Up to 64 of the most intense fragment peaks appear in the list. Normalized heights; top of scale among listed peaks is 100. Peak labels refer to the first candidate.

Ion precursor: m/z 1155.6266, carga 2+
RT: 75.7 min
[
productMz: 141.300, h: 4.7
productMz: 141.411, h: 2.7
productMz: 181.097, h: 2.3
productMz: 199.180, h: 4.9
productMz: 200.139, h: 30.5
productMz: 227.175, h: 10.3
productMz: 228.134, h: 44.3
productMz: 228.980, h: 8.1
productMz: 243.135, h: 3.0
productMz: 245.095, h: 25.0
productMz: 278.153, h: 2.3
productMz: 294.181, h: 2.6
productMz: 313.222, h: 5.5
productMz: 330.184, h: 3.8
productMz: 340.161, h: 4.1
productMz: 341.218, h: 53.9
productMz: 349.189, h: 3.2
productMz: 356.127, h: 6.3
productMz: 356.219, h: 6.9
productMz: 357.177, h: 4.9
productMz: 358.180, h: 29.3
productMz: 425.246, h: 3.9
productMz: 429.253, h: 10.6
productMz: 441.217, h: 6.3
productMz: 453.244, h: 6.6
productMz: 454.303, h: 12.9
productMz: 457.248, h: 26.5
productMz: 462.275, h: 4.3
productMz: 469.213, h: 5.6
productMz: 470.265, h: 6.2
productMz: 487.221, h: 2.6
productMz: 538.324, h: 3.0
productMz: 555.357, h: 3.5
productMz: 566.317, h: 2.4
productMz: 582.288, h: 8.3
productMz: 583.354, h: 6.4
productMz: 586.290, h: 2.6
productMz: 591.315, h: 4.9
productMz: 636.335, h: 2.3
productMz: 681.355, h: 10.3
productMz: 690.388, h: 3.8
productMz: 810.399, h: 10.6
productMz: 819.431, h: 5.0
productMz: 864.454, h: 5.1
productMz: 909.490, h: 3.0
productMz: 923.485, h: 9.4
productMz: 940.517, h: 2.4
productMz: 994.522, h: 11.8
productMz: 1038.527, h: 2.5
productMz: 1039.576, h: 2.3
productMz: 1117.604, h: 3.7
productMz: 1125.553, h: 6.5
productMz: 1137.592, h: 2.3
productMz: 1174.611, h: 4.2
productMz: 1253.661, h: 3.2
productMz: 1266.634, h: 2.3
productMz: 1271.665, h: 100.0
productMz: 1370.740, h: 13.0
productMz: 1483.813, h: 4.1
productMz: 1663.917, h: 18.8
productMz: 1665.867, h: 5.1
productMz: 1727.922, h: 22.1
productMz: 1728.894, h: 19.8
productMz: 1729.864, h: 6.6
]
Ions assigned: y2+ at 278.153, y3+ at 349.189, y4+ at 462.275, y5+ at 591.315, y6+ at 690.388, y7+ at 819.431, y11+ at 1117.604, y12+ at 1174.611, y13+ at 1271.665, y13++ at 636.335, y14+ at 1370.740, y15+ at 1483.813, y17+ at 1727.922, y17++ at 864.454, b2+ at 228.134, b3+ at 341.218, b4+ at 454.303, b5+ at 583.354, b8+ at 940.517, b9+ at 1039.576, y13-H2O+ at 1253.661, y17-CH4SO+ at 1663.917, b5-NH3+ at 566.317, b7-NH3+ at 810.399, b8-NH3+ at 923.485, a2+ at 200.139, a3+ at 313.222, IL-CO internal at 199.180, IL internal at 227.175, LE internal at 243.135, PM[Oxidation] internal at 245.095, PGGGA internal at 340.161, LLE internal at 356.219, PM[Oxidation]I internal at 358.180, PGGGAI internal at 453.244, PM[Oxidation]IV internal at 457.248, LEPM[Oxidation] internal at 487.221
Interpretation: NILLEPM[Oxidation]IVPGGGAIEVELAMK
Est. probability: 99%
PTMs: oxidation on M7
Elemental formula: C103H176N24O31S2
Error: +0.5 ppm
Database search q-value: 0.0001
Observed mass: 2309.239 Da

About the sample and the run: The sample: organism: Metallosphaera javensis; material: whole cells; treatment: none (host monoculture). The protease here was trypsin. Spectra were acquired by HCD fragmentation; the instrument was Orbitrap Exploris 480.